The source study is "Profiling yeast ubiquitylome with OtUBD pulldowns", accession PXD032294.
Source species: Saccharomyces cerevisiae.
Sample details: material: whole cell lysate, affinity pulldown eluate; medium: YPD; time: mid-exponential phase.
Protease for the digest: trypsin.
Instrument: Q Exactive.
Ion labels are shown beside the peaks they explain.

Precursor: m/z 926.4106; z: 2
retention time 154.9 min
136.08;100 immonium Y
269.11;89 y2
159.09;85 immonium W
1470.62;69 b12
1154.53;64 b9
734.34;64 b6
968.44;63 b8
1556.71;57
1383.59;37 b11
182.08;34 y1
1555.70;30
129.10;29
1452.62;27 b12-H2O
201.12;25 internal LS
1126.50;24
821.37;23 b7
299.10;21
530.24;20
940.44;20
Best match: DREGYLSFWNDSISY, 0.99
Modified residues: none | Molecular formula: C84H114N20O28 | Monoisotopic mass: 1850.8111 Da | Backbone bonds with an ion: 8 of 14 | Source protein: Vacuolar protein sorting-associated protein 74 (VPS74, Q06385) | Species: Saccharomyces cerevisiae | Observed mass: 1850.807 Da | Order not shown by the fragments: D1-L6, N10-D11